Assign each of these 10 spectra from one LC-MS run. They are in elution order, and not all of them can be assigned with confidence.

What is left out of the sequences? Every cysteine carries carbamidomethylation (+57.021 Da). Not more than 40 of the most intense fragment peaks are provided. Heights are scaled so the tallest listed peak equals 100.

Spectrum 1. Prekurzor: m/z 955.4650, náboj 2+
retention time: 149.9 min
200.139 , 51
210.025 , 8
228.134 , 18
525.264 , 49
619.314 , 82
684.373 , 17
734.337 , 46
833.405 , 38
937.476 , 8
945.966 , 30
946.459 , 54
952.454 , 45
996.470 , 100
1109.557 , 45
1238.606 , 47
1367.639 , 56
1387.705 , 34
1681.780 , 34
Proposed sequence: QVSDLEELYVN(deam)GSQTAR (0.99)
Molecular formula: C80H128N22O32 | Mass error: +4.7 ppm | Neutral mass: 1908.915 Da
Fragment annotation: 200.139 is a(2)+, 228.134 is b(2)+, 525.264 is b(5)-H2O+, 619.314 is y(6)+, 734.337 is y(7)+, 833.405 is y(8)+, 946.459 is precursor-H2O++, 996.470 is y(9)+, 1109.557 is y(10)+, 1238.606 is y(11)+, 1367.639 is y(12)+

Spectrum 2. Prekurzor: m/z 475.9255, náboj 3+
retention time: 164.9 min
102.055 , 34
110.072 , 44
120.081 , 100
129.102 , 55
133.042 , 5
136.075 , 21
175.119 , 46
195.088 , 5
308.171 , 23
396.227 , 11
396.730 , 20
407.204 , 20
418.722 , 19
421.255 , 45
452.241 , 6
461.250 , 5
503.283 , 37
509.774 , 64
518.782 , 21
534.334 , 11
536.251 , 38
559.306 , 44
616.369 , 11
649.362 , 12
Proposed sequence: HGLLLDCIDQLK via the M+1 peak (0.98)
Molecular formula: C62H105N17O19S | Protein: DUF1173 domain-containing protein (PP_3445, Q88HB5) | Neutral mass: 1424.755 Da (M+1 peak)
Fragment annotation: 110.072 is imm(H), 129.102 is y(1)-H2O+, 133.042 is imm(C(cam)), 195.088 is b(2)+, 308.171 is b(3)+, 421.255 is b(4)+, 503.283 is y(4)+, 534.334 is b(5)+, 559.306 is y(9)++, 616.369 is y(5)+, 649.362 is b(6)+

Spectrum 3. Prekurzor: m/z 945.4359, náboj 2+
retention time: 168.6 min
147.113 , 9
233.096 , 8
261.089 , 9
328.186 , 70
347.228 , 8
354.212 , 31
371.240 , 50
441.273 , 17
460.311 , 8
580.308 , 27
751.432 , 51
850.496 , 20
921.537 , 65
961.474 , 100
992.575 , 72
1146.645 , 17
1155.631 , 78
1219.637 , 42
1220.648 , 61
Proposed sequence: MEDDNEYAAVYQLTVK via the M+1 peak (0.99)
Molecular formula: C82H125N19O30S | Protein: HIRAN domain-containing protein (PP_3897, Q88G29) | Neutral mass: 1888.857 Da (M+1 peak)
Fragment annotation: 147.113 is y(1)+, 233.096 is a(2)+, 261.089 is b(2)+, 347.228 is y(3)+, 460.311 is y(4)+, 751.432 is y(6)+, 850.496 is y(7)+, 921.537 is y(8)+, 992.575 is y(9)+, 1155.631 is y(10)+

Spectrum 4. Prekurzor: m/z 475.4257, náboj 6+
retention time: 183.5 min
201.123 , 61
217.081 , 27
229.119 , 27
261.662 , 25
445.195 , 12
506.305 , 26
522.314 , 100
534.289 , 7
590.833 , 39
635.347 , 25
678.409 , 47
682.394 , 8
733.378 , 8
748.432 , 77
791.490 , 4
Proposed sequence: VESEFQTALLDHLAVHGAHLGVPHLR via the M+1 peak (0.60)
Neutral mass: 2846.511 Da (M+1 peak)
Fragment annotation: 201.123 is a(2)+, 217.081 is int ES, 229.119 is b(2)+, 261.662 is y(4)++, 445.195 is b(4)+, 522.314 is y(4)+, 678.409 is y(6)+, 682.394 is y(13)++, 733.378 is b(13)-H2O++, 791.490 is y(7)+

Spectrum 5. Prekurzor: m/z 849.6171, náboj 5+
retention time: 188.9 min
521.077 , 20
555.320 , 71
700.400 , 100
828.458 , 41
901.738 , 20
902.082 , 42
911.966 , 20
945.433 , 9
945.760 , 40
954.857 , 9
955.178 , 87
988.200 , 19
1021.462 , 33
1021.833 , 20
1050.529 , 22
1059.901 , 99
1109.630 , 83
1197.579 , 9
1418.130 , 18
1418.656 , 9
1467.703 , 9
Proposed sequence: ALAQFMIN(deam)LHTGEHGYEEHYTPYMVQAPALQGTGQLPK via the M+2 peak (0.30); else ALAQFMINLHTGEHGYEEHYTPYMVQAPALQGTGQLPK via the M+3 peak (0.20); else ALAQ(deam)FMINLHTGEHGYEEHYTPYMVQAPALQGTGQLPK via the M+2 peak (0.05)
The 1 Da shift has two readings: isotope or deamidation.
Neutral mass: 4243.049 Da (M+2 peak)
Fragment annotation for the leading candidate: 555.320 is y(11)++, 700.400 is y(7)+, 828.458 is y(8)+, 902.082 is b(23)+++, 945.760 is b(24)+++, 1021.462 is b(26)+++, 1109.630 is y(11)+, 1418.130 is b(24)++

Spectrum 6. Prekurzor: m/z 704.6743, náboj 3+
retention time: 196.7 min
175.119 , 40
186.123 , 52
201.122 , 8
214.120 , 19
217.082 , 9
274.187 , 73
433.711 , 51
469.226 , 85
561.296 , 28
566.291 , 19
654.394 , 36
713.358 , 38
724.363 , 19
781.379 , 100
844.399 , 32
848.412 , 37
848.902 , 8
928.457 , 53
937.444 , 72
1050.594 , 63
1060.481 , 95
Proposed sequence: DHGRELSAAISEMFVYER via the M+2 peak (0.90)
Molecular formula: C91H140N26O30S | Protein: AraC-family transcriptional regulator (gbdR, Q88R36) | Neutral mass: 2111.001 Da (M+2 peak)
Fragment annotation: 175.119 is y(1)+, 201.122 is int LS, 217.082 is int SE, 433.711 is b(8)++, 469.226 is b(9)++, 566.291 is y(4)+, 713.358 is y(5)+, 844.399 is y(6)+, 937.444 is b(9)+, 1060.481 is y(8)+

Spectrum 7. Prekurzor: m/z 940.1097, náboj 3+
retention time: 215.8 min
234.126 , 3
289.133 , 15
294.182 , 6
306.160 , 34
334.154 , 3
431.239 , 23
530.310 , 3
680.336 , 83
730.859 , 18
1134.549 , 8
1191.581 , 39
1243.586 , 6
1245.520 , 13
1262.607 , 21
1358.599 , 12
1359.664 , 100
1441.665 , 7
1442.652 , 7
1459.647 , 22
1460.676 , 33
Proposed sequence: WFN(deam)DEKGYGFITPAGGGDDLFVHFK (0.80)
Neutral mass: 2817.307 Da
Fragment annotation: 294.182 is y(2)+, 306.160 is a(2)+, 334.154 is b(2)+, 431.239 is y(3)+, 530.310 is y(4)+, 680.336 is y(13)++, 730.859 is y(14)++, 1134.549 is y(10)+, 1191.581 is y(11)+, 1245.520 is b(10)+, 1262.607 is y(12)+, 1358.599 is b(11)+, 1359.664 is y(13)+, 1459.647 is b(12)+

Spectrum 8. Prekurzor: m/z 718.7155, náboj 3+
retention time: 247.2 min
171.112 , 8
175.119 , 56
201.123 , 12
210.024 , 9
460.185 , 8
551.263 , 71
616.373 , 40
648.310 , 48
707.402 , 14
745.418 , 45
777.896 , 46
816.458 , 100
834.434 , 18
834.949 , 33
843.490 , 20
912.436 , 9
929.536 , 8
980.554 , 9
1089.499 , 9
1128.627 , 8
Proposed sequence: GLCEPQQVLAQIAESQLLR via the M+1 peak (0.95)
Molecular formula: C92H157N27O30S | Protein: Acyl-CoA dehydrogenase (PP_3638, Q88GT0) | Neutral mass: 2153.125 Da (M+1 peak)
Fragment annotation: 171.112 is b(2)+, 175.119 is y(1)+, 460.185 is b(4)+, 616.373 is y(5)+, 745.418 is y(6)+, 816.458 is y(7)+, 929.536 is y(8)+, 1128.627 is y(10)+

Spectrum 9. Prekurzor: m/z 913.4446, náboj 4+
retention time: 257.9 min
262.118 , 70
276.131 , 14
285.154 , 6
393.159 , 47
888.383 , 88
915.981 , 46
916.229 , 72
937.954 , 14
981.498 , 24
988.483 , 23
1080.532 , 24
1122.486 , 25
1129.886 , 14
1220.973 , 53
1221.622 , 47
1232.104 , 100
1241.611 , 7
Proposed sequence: NFMQGQPDIHSALVAYVEAVKQVSFPGSEHGFSA via the M+3 peak (0.45); else NFMQ(deam)GQPDIHSALVAYVEAVKQVSFPGSEHGFSA via the M+2 peak (0.05)
The 1 Da shift has two readings: isotope or deamidation.
Neutral mass: 3649.749 Da (M+3 peak)
Fragment annotation for the leading candidate: 262.118 is b(2)+, 393.159 is b(3)+, 888.383 is y(9)+, 981.498 is y(28)+++, 1122.486 is y(11)+, 1232.104 is y(24)-NH3++

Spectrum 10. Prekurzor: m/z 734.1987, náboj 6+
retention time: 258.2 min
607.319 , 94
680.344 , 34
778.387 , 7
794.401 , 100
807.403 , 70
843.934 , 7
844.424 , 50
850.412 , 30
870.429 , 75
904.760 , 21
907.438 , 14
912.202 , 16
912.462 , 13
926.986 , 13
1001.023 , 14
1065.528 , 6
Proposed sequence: AKNEASDKPFGTLIDVYESGFEFIGHSMRPAPLADPTSFR via the M+2 peak (0.90)
Molecular formula: C198H297N51O61S | Protein: Glutamate synthase, large subunit (PP_1060, Q88NZ3) | Neutral mass: 4399.149 Da (M+2 peak)
Fragment annotation: 607.319 is y(5)+, 680.344 is b(13)++, 778.387 is y(21)+++, 794.401 is b(15)++, 807.403 is y(22)+++, 843.934 is b(16)++, 844.424 is b(8)+, 850.412 is y(23)+++, 870.429 is y(16)++, 904.760 is y(24)+++, 926.986 is y(17)++

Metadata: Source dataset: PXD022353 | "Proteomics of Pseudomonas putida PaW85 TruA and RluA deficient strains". Species sampled: Pseudomonas putida KT2440. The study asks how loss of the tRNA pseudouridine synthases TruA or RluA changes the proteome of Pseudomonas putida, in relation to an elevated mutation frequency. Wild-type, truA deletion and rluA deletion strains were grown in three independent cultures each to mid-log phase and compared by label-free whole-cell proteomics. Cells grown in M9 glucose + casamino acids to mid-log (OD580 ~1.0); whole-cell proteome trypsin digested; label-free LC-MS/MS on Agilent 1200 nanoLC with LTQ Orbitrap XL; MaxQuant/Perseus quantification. The peptides result from digestion with trypsin. Tandem mass spectra were obtained on LTQ Orbitrap XL.